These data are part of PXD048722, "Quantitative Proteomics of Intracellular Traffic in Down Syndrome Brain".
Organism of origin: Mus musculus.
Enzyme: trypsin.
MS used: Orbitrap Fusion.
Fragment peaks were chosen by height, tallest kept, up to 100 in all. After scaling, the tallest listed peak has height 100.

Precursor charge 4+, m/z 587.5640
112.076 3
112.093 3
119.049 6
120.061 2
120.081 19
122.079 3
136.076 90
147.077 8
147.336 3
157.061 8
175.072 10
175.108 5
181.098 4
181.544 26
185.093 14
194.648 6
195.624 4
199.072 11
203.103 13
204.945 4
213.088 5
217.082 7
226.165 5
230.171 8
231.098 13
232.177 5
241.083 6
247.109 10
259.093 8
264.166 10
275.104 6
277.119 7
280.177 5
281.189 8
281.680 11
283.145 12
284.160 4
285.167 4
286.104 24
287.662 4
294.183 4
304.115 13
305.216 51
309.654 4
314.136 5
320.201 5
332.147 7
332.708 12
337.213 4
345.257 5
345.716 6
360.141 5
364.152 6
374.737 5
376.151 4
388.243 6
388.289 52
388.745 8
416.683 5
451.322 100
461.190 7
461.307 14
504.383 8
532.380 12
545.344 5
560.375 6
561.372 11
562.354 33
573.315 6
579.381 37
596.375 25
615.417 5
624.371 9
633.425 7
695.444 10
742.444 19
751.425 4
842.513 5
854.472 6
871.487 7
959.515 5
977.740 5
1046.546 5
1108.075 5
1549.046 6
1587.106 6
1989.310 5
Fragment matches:
120.08 F immonium
136.08 Y immonium
147.08 a2
157.06 b2-H2O
175.07 b2
175.11 int TT-CO
185.09 int TT-H2O
199.07 int SE-H2O
203.10 int TT
213.09 int TE-H2O
217.08 int SE
226.17 y1++
231.10 int TE
241.08 int EE-H2O
259.09 int EE
277.12 int EF
281.68 y2-NH3++
286.10 b3-H2O
304.12 b3
305.22 tag ion
314.14 int TTE-H2O
332.15 int TTE
360.14 int TEE
364.15 int SEF
451.32 y1
461.19 int TTEE
504.38 int K(+304.21)V-CO
532.38 int K(+304.21)V
561.37 y2-H2O
562.35 y2-NH3
573.32 b7++
579.38 y2
596.38 int YK(+304.21)
615.42 int K(+304.21)VT-H2O
633.43 int K(+304.21)VT
695.44 int YK(+304.21)V
742.44 y3
842.51 int FYK(+304.21)V
871.49 y4
1046.55 b6
Proposed sequence: SSEFYK(+304.21)VTTEEYQK(+304.21) (99%)
Chemical formula: C94[13C]14H165N19[15N]4O34 | Theoretical neutral mass: 2346.2240 Da | Mass error: +1.2 ppm | Protein match: MICOS complex subunit Mic19 (Chchd3, Q9CRB9) | Observed mass: 2346.227 Da | Stretches of unproven order: F4-K6, T8-E10